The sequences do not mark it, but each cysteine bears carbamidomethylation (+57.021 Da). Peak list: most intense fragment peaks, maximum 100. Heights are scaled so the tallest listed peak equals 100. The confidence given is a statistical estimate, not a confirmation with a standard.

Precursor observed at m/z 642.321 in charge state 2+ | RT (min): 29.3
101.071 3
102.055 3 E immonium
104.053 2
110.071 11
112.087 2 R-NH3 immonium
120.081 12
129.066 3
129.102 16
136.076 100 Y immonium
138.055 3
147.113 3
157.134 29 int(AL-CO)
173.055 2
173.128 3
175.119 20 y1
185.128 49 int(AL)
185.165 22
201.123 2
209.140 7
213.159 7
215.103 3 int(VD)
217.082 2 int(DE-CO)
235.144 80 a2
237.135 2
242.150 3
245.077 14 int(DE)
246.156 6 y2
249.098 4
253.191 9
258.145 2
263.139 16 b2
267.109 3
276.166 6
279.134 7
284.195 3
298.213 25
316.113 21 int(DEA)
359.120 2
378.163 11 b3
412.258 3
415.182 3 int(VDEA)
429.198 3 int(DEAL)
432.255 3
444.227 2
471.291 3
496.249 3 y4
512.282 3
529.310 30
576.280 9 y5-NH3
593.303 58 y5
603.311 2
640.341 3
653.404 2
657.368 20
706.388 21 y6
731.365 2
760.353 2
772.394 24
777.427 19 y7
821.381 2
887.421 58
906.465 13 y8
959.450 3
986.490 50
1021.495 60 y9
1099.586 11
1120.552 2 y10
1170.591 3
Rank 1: YVDEALPSYAR
Confidence: fairly high, 90%
Modified residues: none
Chemical formula: C58H86N14O19
Calculated monoisotopic mass: 1282.6194 Da
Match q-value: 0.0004
From protein: Very-long-chain acyl-CoA synthetase (CCNA_02384, A0A0H3CAI6)
Location: 522-532
Protein's organism: Caulobacter vibrioides
Residues the ladder does not order: S8-Y9

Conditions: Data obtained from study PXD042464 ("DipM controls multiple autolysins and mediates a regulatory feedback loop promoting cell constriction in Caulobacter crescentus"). Taxonomy: Caulobacter vibrioides. Conditions of this sample: strain: NA1000 derivative; material: cells; extract: anti-FLAG co-immunoprecipitation after formaldehyde crosslinking. Protease for the digest: trypsin. MS2 spectra: HCD, acquired on Q Exactive Plus.